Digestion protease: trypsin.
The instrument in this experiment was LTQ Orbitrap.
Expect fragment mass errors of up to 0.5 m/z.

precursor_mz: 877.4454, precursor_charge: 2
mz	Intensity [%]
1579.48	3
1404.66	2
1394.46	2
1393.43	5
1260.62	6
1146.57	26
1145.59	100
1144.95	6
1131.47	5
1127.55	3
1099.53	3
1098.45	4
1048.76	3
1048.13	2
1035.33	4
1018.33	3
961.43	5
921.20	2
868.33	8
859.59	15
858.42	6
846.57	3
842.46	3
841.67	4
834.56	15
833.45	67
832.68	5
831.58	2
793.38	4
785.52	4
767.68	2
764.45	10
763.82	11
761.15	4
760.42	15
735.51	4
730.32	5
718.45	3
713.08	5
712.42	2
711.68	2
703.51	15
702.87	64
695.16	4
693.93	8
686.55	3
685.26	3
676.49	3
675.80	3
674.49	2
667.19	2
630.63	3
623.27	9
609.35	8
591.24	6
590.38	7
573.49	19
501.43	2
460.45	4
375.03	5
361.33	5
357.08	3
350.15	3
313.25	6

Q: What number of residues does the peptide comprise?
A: The peptide is 16 residues long.

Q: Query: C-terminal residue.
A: Arginine (R)

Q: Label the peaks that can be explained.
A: 623.27 (y_5) | 833.45 (y_7 +PI) | 961.43 (y_8 +K) | 1145.59 (y_10 +PS) | 573.49 (y_10 2+) | 1260.62 (y_11 +D) | 674.49 (y_12 2+ +S) | 1404.66 (y_13 +G) | 702.87 (y_13 2+) | 760.42 (y_14 2+ +D) | 350.15 (b_3 +AYD) | 793.38 (b_8) | 921.20 (b_9 +K) | 1018.33 (b_10 +P) | 1131.47 (b_11 +I) | 718.45 (y_6-H2O) | 1127.55 (y_10-H2O) | 868.33 (p-H2O 2+) | 834.56 (y_7 M+1) | 1146.57 (y_10 M+1)

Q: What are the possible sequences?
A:
#1 AYDGSDPSKPIYVSVR (high)

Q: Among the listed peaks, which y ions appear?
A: y5, y7, y8, y10, y11, y12, y13 and y14.

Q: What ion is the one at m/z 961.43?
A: m/z 961.43 represents y_8, namely the last 8 residues (KPIYVSVR), charge 1+.

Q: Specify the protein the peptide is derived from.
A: Cytochrome b5 heme-binding domain-containing protein (OsJ_08695, B9F3Z5), residues 12 to 27; number of other genes with the same peptide: 1.

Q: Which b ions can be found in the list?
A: b3, b8, b9, b10 and b11.